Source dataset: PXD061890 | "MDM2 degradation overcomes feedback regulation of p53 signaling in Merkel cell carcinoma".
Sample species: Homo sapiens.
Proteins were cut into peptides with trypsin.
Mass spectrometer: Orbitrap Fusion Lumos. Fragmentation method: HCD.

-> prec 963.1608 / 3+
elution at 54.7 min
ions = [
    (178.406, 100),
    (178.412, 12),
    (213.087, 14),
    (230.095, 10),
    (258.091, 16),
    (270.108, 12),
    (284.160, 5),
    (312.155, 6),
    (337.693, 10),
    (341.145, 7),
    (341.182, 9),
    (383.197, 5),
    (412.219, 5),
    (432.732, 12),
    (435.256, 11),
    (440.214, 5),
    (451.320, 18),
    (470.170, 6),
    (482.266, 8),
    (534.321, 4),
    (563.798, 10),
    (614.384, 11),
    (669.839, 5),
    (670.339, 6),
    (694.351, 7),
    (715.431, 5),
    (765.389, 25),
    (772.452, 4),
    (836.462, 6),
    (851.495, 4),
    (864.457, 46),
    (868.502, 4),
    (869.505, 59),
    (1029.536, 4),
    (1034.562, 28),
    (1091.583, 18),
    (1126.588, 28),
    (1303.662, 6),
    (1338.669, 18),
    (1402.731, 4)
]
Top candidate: (+304.21)-TQC(+57.02)AVVAGPDVFPDPC(+57.02)PGTYK(+304.21) [0.99]
PTMs: a TMTpro tag on the N-terminus, carbamidomethylation on C3, carbamidomethylation on C16 and a TMTpro tag on K21; Elemental formula: C116[13C]14H201N27[15N]4O38S2; Theoretical neutral mass: 2886.4541 Da; Precursor mass error: +2.2 ppm; Matched intensity: 70%; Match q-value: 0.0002; Species: Homo sapiens; Observed mass: 2886.461 Da; Order not shown by the fragments: T1-Q2, V6-A7, P9-D10, P13-D14
Peak annotations: 451.320 = y1 +K(+304.21), 614.384 = y2 +Y, 715.431 = y3 +T, 772.452 = y4 +G, 869.505 = y5 +P, 435.256 = y5++, 1029.536 = y6 +C(+57.02), 1126.588 = y7 +P, 563.798 = y7++, 1338.669 = y9 +PD, 669.839 = y9++, 534.321 = b2 +(+304.21)-TQ, 694.351 = b3 +C(+57.02), 765.389 = b4 +A, 864.457 = b5 +V, 1034.562 = b7 +VA, 1091.583 = b8 +G, 1303.662 = b10 +PD, 1402.731 = b11 +V, 851.495 = y5-H2O, 836.462 = a5, 213.087 = PD internal, 230.095 = PC(+57.02)-CO internal, 258.091 = PC(+57.02) internal, 270.108 = GPD internal, 312.155 = PDV internal, 341.145 = AGPD internal, 470.170 = PDPC(+57.02) internal, 670.339 = y9++ isotope